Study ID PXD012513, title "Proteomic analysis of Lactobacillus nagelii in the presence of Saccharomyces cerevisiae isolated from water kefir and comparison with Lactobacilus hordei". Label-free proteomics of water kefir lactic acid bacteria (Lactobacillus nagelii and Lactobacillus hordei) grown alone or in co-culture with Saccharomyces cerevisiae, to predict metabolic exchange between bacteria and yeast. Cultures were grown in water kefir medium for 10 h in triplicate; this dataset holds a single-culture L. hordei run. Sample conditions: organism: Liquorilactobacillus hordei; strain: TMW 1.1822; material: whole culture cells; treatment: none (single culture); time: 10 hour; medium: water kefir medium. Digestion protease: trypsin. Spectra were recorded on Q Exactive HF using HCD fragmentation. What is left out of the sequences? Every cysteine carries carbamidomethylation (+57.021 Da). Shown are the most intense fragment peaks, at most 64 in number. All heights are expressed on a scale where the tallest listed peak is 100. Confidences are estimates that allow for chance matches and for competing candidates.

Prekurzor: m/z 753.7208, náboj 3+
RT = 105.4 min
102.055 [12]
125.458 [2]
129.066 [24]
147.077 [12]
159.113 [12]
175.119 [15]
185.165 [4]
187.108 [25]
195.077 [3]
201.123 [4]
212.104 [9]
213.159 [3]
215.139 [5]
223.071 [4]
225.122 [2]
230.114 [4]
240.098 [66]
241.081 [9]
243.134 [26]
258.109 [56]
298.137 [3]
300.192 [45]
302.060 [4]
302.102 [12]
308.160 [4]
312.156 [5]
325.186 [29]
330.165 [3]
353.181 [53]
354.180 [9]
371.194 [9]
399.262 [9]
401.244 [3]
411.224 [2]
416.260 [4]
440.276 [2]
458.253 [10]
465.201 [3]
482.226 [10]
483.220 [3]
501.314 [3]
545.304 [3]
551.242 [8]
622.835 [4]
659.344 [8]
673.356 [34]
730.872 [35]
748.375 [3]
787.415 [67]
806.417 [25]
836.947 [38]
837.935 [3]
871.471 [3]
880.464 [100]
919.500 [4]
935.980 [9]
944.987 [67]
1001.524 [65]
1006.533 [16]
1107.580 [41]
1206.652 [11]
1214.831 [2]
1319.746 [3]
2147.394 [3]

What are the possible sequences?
{"EQLESVLDTLTDREENVLR": "very high"}

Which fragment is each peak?
mz,ion
175.12,y1
501.31,y4
458.25,y7(2+)
622.84,y10(2+)
673.36,y11(2+)
730.87,y12(2+)
787.42,y13(2+)
836.95,y14(2+)
880.46,y15(2+)
944.99,y16(2+)
1001.52,y17(2+)
258.11,b2
371.19,b3
935.98,y16-H2O(2+)
240.10,b2-H2O
241.08,b2-NH3
353.18,b3-H2O
482.23,b4-H2O
102.06,a1
230.11,a2
159.11,SV-CO internal
185.17,VL-CO internal
187.11,SV internal
213.16,VL internal
215.14,TL internal
225.12,LE-H2O internal
243.13,LE internal
300.19,SVL internal
312.16,LES-H2O internal
330.17,LES internal

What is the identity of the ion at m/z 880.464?
The m/z 880.464 peak is y15(2+), meaning the last 15 residues (SVLDTLTDREENVLR), charge 2+.

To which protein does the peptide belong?
RNA polymerase sigma factor SigA (sigA, A0A3S6QVN8, Liquorilactobacillus nagelii), residues 303 to 321 (other genes whose proteins hold it: 1).

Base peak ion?
For m/z 880.464, the assignment is y15(2+): the last 15 residues (SVLDTLTDREENVLR), charge 2+.